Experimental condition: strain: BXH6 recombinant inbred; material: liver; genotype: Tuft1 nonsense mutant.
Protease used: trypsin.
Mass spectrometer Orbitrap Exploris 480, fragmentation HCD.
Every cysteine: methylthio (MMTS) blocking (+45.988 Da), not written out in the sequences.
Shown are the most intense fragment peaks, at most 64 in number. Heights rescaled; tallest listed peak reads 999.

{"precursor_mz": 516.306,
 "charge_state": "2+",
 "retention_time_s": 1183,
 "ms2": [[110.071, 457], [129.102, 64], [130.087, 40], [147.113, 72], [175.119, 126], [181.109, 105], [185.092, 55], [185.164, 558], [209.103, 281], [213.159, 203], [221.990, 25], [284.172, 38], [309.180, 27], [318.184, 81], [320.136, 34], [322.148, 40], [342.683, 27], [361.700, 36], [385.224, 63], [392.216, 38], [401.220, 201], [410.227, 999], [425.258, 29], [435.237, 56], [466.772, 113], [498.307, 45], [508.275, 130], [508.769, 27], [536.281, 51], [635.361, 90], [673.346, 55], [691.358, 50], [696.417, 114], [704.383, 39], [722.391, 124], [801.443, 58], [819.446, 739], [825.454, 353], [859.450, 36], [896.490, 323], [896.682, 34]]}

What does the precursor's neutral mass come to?
Subtract 1.00728 from the m/z and multiply the result by 2: 1030.597 Da.

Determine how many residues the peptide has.
Peptide length = 9 residues.

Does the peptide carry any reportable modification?
No reportable modification.

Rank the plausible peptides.
* VLPSHITHK (99%)

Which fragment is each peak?
- 110.07: imm. H
- 129.10: y1-H2O
- 130.09: y1-NH3
- 147.11: y1
- 185.09: internal PS
- 185.16: a2
- 213.16: b2
- 284.17: y2
- 309.18: y5-H2O²⁺
- 318.18: y5²⁺
- 322.15: internal PSH
- 361.70: y6²⁺
- 401.22: y7-H2O²⁺
- 410.23: y7²⁺
- 435.24: internal LPSH
- 466.77: y8²⁺
- 498.31: y4
- 536.28: internal PSHIT
- 635.36: y5
- 704.38: y6-H2O
- 722.39: y6
- 801.44: y7-H2O
- 819.45: y7
Probably co-isolated: HAEGTILHR (2+, m/z 517.28): y1 175.12, b2 209.10, y3 425.26, y6 696.42, y7 825.45, y8 896.49